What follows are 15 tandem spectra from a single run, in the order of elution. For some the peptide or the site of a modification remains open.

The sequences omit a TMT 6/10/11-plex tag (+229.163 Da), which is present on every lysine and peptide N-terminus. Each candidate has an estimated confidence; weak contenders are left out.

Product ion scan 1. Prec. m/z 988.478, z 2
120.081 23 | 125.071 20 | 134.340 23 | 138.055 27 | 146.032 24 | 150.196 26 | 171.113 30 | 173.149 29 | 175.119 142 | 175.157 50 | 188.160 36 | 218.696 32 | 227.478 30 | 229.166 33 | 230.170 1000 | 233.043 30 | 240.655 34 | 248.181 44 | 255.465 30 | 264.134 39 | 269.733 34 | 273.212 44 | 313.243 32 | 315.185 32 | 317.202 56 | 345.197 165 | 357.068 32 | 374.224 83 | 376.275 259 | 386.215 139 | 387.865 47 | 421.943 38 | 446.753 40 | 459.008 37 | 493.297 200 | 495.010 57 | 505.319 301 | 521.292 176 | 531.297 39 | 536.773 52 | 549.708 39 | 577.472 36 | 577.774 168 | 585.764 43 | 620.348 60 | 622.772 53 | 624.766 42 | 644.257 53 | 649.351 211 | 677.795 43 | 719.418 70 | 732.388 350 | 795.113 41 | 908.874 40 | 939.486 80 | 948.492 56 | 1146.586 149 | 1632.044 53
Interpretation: SGFQT[+79.9663]PESNVDEK, confident, 99%
Observed mass: 1974.941 Da
Labelled peaks: 230.17 (tag ion), 732.39 (b5-H3PO4), 505.32 (y2), 376.28 (y1), 649.35 (b4), 493.30 (a3), 521.29 (b3), 1146.59 (y8), 374.22 (b2), 939.49 (p-H3PO4++), 719.42 (y4), 620.35 (y3), 317.20 (b1), 120.08 (immonium F)

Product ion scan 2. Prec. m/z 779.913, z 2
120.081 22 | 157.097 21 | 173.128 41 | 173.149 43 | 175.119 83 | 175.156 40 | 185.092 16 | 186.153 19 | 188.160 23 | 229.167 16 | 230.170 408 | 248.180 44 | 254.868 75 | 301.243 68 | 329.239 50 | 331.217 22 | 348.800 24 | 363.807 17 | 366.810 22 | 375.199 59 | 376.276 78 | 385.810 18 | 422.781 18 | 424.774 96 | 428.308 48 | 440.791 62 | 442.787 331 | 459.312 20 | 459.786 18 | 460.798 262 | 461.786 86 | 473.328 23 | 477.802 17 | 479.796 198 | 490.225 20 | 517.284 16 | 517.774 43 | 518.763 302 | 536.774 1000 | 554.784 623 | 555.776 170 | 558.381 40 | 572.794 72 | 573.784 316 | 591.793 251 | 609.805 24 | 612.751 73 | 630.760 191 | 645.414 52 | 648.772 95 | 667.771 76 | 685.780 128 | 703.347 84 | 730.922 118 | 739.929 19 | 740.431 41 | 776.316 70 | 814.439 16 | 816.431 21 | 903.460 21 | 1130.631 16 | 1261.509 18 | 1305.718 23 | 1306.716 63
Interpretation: TGEGEISVT[+79.9663]K, probable, 90%
Observed mass: 1557.811 Da
Labelled peaks: 230.17 (tag ion), 730.92 (p-H3PO4++), 703.35 (b5), 376.28 (y1), 645.41 (y4-H3PO4), 558.38 (y3-H3PO4), 331.22 (b1), 903.46 (b7), 816.43 (b6), 459.31 (y2-H3PO4), 517.28 (b3), 1130.63 (y9-H3PO4)

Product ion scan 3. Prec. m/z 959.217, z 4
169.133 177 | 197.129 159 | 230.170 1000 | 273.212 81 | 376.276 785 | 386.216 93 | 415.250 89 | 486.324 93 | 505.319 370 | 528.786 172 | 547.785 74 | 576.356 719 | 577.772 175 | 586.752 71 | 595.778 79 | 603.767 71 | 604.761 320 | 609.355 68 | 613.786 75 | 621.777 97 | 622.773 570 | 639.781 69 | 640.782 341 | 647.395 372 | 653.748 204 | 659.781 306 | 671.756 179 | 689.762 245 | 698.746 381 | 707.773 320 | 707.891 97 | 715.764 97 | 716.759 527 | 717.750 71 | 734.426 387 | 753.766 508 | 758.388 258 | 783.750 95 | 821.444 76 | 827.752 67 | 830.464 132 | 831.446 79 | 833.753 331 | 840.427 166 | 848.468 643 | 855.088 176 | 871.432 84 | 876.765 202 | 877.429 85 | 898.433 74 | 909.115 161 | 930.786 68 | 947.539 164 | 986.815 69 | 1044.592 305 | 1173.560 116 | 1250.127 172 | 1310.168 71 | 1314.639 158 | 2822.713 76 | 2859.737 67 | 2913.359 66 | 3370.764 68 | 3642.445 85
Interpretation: ANVEDKT[+79.9663]QSIDRSM[+15.9949]EETGDEPVNSAAEK, possible, 40%; else ANVEDKTQS[+79.9663]IDRSM[+15.9949]EETGDEPVNSAAEK, possible, 40%; else ANVEDKTQSIDRSM[+15.9949]EET[+79.9663]GDEPVNSAAEK, unlikely, 5%; else ANVEDKTQSIDRS[+79.9663]M[+15.9949]EETGDEPVNSAAEK, unlikely, 5%
Same sequence; the site is what is uncertain.
Observed mass: 3832.839 Da
Labelled peaks for the leading candidate: 230.17 (tag ion), 376.28 (y1), 576.36 (y3), 848.47 (y6), 734.43 (y5), 647.40 (y4), 505.32 (y2), 1044.59 (y8), 758.39 (b5), 947.54 (y7), 830.46 (y6-H2O), 486.32 (a3), 415.25 (b2), 273.21 (a1), 831.45 (y6-NH3), 821.44 (b11-H3PO4++)

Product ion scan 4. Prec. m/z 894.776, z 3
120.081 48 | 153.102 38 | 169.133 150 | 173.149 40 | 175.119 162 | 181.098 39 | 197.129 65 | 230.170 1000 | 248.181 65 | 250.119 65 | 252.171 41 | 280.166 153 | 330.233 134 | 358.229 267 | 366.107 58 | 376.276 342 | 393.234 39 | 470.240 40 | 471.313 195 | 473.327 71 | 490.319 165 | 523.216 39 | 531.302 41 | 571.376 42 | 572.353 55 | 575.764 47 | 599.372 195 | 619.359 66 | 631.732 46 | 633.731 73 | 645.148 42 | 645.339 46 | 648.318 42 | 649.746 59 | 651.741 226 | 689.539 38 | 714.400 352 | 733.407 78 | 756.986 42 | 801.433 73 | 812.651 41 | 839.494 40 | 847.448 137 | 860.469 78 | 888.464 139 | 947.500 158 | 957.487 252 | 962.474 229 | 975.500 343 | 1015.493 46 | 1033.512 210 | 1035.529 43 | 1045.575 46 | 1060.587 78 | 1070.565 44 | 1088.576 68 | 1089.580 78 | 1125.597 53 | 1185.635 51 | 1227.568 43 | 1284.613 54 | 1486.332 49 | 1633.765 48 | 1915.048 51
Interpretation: QLQDSSSLPST[+79.9663]PVADNNENK, probable, 85%; else QLQDSSSLPS[+79.9663]TPVADNNENK, unlikely, 15%
Same sequence; the site is what is uncertain.
Observed mass: 2681.306 Da
Labelled peaks for the leading candidate: 230.17 (tag ion), 714.40 (b4), 975.50 (b7), 376.28 (y1), 358.23 (b1), 957.49 (b7-H2O), 962.47 (y6), 1033.51 (y7), 471.31 (b2), 599.37 (b3), 490.32 (y2), 947.50 (a7), 169.13 (PV-CO internal), 888.46 (b6), 847.45 (y5), 330.23 (a1), 733.41 (y4), 1060.59 (a8), 860.47 (a6), 1089.58 (b8 isotope), 801.43 (b5), 1088.58 (b8), 619.36 (y3), 197.13 (PV internal), 366.11 (PST[+79.9663] internal), 1185.64 (b9), 1015.49 (y7-H2O), 1070.57 (b8-H2O), 571.38 (a3)

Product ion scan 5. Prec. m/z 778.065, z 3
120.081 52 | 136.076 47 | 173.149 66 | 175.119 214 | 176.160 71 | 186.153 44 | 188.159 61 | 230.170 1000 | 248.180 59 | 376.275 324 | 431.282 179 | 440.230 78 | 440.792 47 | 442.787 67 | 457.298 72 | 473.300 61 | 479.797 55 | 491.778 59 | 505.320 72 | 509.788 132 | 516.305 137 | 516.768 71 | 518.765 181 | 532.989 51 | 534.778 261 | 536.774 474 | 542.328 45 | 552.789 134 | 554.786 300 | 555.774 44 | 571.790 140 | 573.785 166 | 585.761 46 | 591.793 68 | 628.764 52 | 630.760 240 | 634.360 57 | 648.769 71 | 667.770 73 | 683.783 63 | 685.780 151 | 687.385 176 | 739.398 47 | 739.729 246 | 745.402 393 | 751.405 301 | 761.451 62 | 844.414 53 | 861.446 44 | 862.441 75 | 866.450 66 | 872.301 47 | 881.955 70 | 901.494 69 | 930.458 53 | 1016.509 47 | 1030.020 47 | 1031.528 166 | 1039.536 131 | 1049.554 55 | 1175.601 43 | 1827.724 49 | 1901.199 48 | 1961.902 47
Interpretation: SRS[+79.9663]FGDVNEIGAREEK, probable, 85%; else anything else, unlikely, 15%
Observed mass: 2331.173 Da
Labelled peaks: 230.17 (tag ion), 745.40 (p-H3PO4+++), 376.28 (y1), 687.39 (y10++), 516.31 (y7++), 505.32 (y2), 901.49 (y6-NH3), 473.30 (b2), 634.36 (y3), 930.46 (y14++), 120.08 (immonium F), 542.33 (b3-H3PO4), 861.45 (b6-H3PO4)

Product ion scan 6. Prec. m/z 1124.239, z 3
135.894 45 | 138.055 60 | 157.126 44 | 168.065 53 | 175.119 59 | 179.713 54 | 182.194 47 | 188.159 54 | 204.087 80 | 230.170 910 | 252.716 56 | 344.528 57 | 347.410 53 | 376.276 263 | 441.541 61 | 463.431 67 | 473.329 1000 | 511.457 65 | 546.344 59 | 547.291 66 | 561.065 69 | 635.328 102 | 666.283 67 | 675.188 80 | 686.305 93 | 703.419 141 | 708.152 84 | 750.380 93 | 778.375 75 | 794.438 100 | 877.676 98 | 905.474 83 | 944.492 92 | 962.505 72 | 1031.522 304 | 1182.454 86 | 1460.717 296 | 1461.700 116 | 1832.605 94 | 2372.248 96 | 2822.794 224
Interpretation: TSESGSALS[+79.9663]PEKVVPTNQDSDTEPK, probable, 85%; else anything else, unlikely, 15%
Observed mass: 3369.695 Da
Labelled peaks: 473.33 (y2), 230.17 (tag ion), 1031.52 (b9-H3PO4), 1460.72 (y11), 376.28 (y1), 703.42 (y4), 750.38 (a6), 944.49 (b8-H2O), 905.47 (y6), 778.38 (b6), 962.51 (b8), 547.29 (b3)

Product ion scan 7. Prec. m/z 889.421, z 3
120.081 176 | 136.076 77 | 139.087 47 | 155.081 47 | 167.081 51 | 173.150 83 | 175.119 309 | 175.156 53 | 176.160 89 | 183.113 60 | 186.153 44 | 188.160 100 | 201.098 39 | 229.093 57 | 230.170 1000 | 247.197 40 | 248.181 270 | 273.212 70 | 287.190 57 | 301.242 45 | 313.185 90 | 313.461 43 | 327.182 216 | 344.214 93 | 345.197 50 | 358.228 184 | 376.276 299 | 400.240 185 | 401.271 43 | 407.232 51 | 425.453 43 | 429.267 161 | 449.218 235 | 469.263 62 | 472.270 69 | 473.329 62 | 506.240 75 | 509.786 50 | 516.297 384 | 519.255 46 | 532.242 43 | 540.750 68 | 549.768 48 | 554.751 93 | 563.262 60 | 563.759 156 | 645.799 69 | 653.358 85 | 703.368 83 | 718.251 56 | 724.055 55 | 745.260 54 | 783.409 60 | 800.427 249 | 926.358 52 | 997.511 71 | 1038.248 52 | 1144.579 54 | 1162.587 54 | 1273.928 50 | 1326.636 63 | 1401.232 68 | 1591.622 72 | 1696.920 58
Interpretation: QASHEDNNLSVFGAS[+79.9663]PPSSVASR, probable, 90%; else QASHEDNNLS[+79.9663]VFGASPPSSVASR, unlikely, 10%
Same sequence; the site is what is uncertain.
Observed mass: 2665.241 Da
Labelled peaks for the leading candidate: 230.17 (tag ion), 516.30 (b3), 175.12 (y1), 800.43 (y8), 449.22 (b6++), 327.18 (b4++), 358.23 (b1), 120.08 (immonium F), 429.27 (b2), 554.75 (b8-NH3++), 653.36 (b4), 703.37 (y7), 506.24 (b7++), 997.51 (y11-H3PO4), 783.41 (y8-NH3), 563.26 (b8++), 1144.58 (y12-H3PO4), 401.27 (a2)

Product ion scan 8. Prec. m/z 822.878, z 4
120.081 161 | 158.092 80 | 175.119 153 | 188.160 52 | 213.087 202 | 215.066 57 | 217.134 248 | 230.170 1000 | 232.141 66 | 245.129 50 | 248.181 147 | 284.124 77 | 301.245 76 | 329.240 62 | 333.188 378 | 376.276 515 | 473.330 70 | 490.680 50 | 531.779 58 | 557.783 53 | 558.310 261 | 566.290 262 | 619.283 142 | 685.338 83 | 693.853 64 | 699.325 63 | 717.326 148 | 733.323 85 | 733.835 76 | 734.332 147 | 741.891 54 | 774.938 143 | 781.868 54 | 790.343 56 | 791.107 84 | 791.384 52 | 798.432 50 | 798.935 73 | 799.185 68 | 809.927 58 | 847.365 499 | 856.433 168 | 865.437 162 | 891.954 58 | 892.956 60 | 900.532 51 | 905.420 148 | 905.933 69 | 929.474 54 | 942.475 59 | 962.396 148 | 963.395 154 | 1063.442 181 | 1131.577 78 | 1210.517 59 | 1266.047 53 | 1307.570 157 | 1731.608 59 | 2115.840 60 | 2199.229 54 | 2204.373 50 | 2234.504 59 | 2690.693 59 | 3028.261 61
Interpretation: VNDQYGRS[+79.9663]PASLPDATPFTDGGGGGGGDTGR, confident, 99%
Observed mass: 3287.483 Da
Labelled peaks: 230.17 (tag ion), 847.37 (y11), 333.19 (y3), 566.29 (b8-H3PO4++), 558.31 (b3), 217.13 (PF-CO internal), 213.09 (PD internal), 1063.44 (y13), 856.43 (b14-H3PO4++), 120.08 (immonium F), 1307.57 (y15), 963.40 (y12 isotope), 175.12 (y1), 905.42 (b14++), 962.40 (y12), 734.33 (b11-NH3++), 619.28 (y7), 733.32 (y9), 158.09 (y1-NH3), 1131.58 (b8-H3PO4), 284.12 (PDA internal), 301.25 (a1), 733.84 (b11-H2O++), 232.14 (y2), 693.85 (b11-H3PO4++), 699.33 (b10++), 329.24 (b1), 1210.52 (y14), 942.48 (b16-H3PO4++), 891.95 (b15-H3PO4++), 531.78 (b7++), 790.34 (y10), 245.13 (PF internal)

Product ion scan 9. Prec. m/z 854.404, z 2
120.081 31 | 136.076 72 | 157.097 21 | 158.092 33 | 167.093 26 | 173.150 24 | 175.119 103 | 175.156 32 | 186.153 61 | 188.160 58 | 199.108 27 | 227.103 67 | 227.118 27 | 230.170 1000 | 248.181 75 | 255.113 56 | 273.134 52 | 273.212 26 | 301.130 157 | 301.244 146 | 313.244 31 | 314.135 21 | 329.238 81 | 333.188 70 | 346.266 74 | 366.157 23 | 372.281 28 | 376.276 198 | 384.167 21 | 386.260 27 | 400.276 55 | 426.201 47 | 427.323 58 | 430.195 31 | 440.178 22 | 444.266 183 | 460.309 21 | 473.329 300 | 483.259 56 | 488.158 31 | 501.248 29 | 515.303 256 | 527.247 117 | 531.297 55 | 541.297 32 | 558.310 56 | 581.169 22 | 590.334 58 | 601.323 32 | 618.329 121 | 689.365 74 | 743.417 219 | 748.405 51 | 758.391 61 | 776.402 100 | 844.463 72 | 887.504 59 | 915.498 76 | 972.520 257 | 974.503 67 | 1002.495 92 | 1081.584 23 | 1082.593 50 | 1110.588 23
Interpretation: GLDIDTAGHHYT[+79.9663]V, probable, 90%; else GLDIDTAGHHY[+79.9663]TV, unlikely, 10%
Same sequence; the site is what is uncertain.
Observed mass: 1706.793 Da
Labelled peaks for the leading candidate: 230.17 (tag ion), 972.52 (b8), 515.30 (b3), 743.42 (b5), 915.50 (b7), 136.08 (immonium Y), 844.46 (b6), 887.50 (a7), 400.28 (b2), 501.25 (y4-H3PO4), 372.28 (a2)

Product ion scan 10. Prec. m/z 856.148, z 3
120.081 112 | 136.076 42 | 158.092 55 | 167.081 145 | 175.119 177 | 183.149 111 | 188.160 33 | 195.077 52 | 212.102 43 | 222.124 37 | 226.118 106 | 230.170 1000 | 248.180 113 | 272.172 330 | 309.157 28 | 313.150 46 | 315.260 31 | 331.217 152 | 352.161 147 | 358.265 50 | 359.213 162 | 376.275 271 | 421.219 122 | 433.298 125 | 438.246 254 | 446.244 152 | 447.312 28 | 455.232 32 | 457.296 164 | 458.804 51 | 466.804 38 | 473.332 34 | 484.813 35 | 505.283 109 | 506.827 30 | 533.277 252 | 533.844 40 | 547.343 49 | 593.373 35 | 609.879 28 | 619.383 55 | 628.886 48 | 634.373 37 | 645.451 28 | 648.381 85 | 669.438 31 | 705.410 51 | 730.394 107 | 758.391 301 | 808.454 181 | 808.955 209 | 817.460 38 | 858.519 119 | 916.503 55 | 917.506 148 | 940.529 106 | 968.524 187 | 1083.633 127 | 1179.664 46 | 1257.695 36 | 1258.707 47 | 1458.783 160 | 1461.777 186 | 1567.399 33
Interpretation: KGVTS[+79.9663]PVGSVSLPNASNGK, likely, 75%; else KGVT[+79.9663]SPVGSVSLPNASNGK, unlikely, 10%; else anything else, unlikely, 15%
Same sequence; the site is what is uncertain.
Observed mass: 2565.422 Da
Labelled peaks for the leading candidate: 230.17 (tag ion), 376.28 (y1), 457.30 (b5-H3PO4++), 433.30 (y2), 916.50 (y7), 705.41 (y5), 358.27 (y1-H2O), 547.34 (y3), 817.46 (b12-NH3++), 634.37 (y4)

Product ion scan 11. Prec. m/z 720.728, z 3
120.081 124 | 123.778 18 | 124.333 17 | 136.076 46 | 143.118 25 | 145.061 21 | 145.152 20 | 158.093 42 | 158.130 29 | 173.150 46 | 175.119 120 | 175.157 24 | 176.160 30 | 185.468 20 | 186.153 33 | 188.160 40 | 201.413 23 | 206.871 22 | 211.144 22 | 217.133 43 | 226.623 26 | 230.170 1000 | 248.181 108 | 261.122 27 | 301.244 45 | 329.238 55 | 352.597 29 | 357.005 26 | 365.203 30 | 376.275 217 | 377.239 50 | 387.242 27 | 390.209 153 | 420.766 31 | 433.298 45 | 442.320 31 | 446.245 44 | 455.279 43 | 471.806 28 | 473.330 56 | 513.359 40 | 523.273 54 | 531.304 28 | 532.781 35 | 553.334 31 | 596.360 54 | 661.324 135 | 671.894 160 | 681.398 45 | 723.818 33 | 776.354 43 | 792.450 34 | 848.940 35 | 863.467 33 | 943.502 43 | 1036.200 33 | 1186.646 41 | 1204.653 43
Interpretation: VIAGNRS[+79.9663]PLPSYYGK, confident, 98%
Observed mass: 2159.162 Da
Labelled peaks: 230.17 (tag ion), 376.28 (y1), 329.24 (b1), 596.36 (y3), 136.08 (immonium Y), 433.30 (y2), 301.24 (a1), 455.28 (b7-H3PO4++), 943.50 (y6), 513.36 (b3), 442.32 (b2), 420.77 (b6++)

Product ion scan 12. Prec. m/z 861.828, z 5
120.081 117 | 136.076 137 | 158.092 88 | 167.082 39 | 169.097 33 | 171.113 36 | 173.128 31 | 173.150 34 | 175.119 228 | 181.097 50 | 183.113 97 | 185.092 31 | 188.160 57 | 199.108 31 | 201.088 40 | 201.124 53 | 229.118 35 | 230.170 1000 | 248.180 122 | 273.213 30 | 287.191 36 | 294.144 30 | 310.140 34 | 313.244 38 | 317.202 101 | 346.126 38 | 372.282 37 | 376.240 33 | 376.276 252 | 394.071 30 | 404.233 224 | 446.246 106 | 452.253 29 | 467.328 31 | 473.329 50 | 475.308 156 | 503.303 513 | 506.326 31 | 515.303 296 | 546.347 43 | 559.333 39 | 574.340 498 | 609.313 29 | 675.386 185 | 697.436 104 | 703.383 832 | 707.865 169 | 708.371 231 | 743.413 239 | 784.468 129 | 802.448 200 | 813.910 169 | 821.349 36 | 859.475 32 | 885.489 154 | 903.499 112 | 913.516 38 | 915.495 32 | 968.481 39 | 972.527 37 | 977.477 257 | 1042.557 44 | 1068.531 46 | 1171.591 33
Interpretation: SSVAEVTVPSS[+79.9663]PYKHEDPTEPDSREEESPALGAIR, possible, 60%; else SSVAEVTVPS[+79.9663]SPYKHEDPTEPDSREEESPALGAIR, unlikely, 15%; else SSVAEVTVPSSPY[+79.9663]KHEDPTEPDSREEESPALGAIR, unlikely, 10%
Same sequence; the site is what is uncertain.
Observed mass: 4304.104 Da
Labelled peaks for the leading candidate: 230.17 (tag ion), 703.38 (b5), 503.30 (b3), 574.34 (b4), 977.48 (y18++), 708.37 (y13++ isotope), 175.12 (y1), 404.23 (b2), 802.45 (b6), 675.39 (a5), 707.87 (y13++), 813.91 (y15++), 475.31 (a3), 885.49 (b7-H2O), 136.08 (immonium Y), 784.47 (y8), 903.50 (b7), 697.44 (y7), 317.20 (b1), 183.11 (VT-H2O internal), 158.09 (y1-NH3), 201.12 (VT internal), 181.10 (PT-H2O internal), 1042.56 (y10), 546.35 (a4), 201.09 (AE internal), 167.08 (PS-H2O internal), 968.48 (y18-H2O++), 913.52 (y9), 346.13 (EES internal), 171.11 (VA internal), 229.12 (EV internal), 169.10 (PA internal), 1171.59 (y11), 376.24 (a2), 185.09 (PS internal), 199.11 (PT internal), 173.13 (VT-CO internal)

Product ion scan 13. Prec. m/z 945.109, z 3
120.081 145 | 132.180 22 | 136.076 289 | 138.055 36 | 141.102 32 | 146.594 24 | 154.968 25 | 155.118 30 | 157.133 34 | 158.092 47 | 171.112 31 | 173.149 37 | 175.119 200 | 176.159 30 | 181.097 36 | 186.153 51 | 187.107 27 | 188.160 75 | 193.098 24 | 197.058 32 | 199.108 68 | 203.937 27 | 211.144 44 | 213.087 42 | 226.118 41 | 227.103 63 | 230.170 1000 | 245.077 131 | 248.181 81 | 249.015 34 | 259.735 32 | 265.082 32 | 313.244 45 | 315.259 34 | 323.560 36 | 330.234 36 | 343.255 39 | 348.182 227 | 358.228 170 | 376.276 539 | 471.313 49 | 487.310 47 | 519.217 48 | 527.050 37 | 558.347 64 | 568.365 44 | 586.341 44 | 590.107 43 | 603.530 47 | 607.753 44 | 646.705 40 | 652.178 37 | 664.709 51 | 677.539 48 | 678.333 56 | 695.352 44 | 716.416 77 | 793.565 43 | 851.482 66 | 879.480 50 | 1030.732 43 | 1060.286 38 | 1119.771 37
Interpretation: QLSTGYLEDALDEDDEDYRSNR, probable, 90%
Observed mass: 2832.305 Da
Labelled peaks: 230.17 (tag ion), 136.08 (immonium Y), 348.18 (y5++), 175.12 (y1), 358.23 (b1), 716.42 (b5), 851.48 (a6), 558.35 (b3), 678.33 (y5-NH3), 879.48 (b6), 471.31 (b2), 519.22 (y8-NH3++), 158.09 (y1-NH3), 695.35 (y5), 330.23 (a1)

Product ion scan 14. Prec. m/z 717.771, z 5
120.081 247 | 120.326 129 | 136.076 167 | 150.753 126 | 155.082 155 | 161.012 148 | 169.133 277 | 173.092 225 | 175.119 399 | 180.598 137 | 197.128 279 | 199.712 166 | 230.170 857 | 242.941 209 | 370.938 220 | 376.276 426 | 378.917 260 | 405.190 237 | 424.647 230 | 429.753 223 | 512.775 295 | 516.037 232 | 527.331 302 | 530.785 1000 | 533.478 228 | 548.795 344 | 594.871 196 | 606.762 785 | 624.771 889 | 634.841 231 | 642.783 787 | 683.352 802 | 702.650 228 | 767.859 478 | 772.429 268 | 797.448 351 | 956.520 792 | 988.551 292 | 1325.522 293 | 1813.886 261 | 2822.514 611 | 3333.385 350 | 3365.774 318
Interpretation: NRDLS[+79.9663]PPSTADAVNVTATDVPVVPSSSAPGVVR, possible, 50%; else NRDLSPPST[+79.9663]ADAVNVTATDVPVVPSSSAPGVVR, unlikely, 5%; else anything else, possible, 45%
Same sequence; the site is what is uncertain.
Observed mass: 3583.819 Da
Labelled peaks for the leading candidate: 230.17 (tag ion), 683.35 (b11-H3PO4++), 956.52 (y10), 767.86 (b12++), 175.12 (y1), 797.45 (b5-H3PO4), 527.33 (y5), 772.43 (y8)

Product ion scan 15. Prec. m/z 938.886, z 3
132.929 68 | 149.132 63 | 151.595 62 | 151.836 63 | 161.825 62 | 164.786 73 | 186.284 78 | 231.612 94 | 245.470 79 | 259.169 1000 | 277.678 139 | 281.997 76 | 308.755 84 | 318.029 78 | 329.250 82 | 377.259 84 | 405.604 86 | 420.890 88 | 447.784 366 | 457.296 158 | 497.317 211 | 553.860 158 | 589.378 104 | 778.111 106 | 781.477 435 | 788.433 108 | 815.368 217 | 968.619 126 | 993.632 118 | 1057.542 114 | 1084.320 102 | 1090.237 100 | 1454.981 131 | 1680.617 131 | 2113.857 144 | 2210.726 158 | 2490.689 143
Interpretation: NIPINLVLAVVAEVVLLGGAEYYR, possible, 60%; else anything else, possible, 40%
Observed mass: 2813.636 Da
Labelled peaks: 781.48 (b5), 815.37 (y7), 457.30 (b2), 993.63 (b7)

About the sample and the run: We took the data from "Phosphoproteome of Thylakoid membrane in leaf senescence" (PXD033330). Species of origin: Arabidopsis thaliana. The study asks how the thylakoid kinase STN7 affects leaf senescence in Arabidopsis. Thylakoid membrane proteomes and phosphoproteomes from wild type and stn7 mutant leaves across senescence were compared using 6-plex TMT labelling, with all conditions mixed in each run. Thylakoid membrane proteins digested, TMT 6-plex labelled, mid-pH RPLC fractionated (24 concatenated fractions, 12 combined for Fe3+-NTA IMAC phosphopeptide enrichment); nanoLC (100 cm C18, 240 min gradient) Q Exactive HCD data-dependent acquisition. Conditions of this sample: material: leaf thylakoid membrane; extract: phosphopeptides (Fe3+-NTA IMAC enrichment); fraction: 03. enzyme=trypsin. Recorded on Q Exactive.